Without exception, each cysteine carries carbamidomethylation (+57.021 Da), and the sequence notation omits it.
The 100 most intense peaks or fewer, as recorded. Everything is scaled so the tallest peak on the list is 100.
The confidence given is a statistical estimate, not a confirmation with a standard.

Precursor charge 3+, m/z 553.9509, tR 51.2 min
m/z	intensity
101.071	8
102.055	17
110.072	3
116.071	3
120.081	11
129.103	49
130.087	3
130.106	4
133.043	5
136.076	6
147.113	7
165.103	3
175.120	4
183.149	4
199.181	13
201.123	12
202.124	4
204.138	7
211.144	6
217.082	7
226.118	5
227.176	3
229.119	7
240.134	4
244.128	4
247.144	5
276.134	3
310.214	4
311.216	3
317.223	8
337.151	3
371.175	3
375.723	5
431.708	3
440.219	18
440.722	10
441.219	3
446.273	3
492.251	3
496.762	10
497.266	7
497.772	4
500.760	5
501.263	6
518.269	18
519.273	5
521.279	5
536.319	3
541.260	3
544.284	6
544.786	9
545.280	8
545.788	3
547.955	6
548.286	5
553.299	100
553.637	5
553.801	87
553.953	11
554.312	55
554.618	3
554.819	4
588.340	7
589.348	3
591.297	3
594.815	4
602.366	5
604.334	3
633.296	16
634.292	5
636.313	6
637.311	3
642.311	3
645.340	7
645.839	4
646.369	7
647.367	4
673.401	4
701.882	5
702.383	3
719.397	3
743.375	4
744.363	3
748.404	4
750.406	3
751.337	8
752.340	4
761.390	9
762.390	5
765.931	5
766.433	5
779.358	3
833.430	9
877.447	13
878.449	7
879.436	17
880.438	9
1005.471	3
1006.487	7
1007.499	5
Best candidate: CPLTVVQSRN(deam)ELDK
Posterior probability: 80%
Lower-ranked matches: CPLTVVQ(deam)SRNELDK 5%; something unlisted 15%
The peaks do not settle the modification site.
Precursor neutral mass: 1658.831 Da
Annotation, assuming the first:
m/z 101.07: immonium Q
m/z 102.06: immonium E
m/z 129.10: y1-H2O+
m/z 130.09: y1-NH3+
m/z 130.11: y1-H2O+ isotope
m/z 133.04: a1+
m/z 147.11: y1+
m/z 244.13: y2-H2O+
m/z 371.18: b3+
m/z 521.28: b9++
m/z 545.28: y9++
m/z 553.95: p+++
m/z 594.82: y10++
m/z 645.34: y11++
m/z 645.84: y11++ isotope
m/z 701.88: y12++
m/z 702.38: y12++ isotope
m/z 750.41: y13++

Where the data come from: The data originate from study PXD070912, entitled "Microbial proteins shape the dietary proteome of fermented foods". The sample: material: tempeh; extract: SDS lysate, S-Trap tryptic peptides. Digestion of the proteins employed trypsin. How were the spectra acquired? On Orbitrap Exploris 480, using HCD.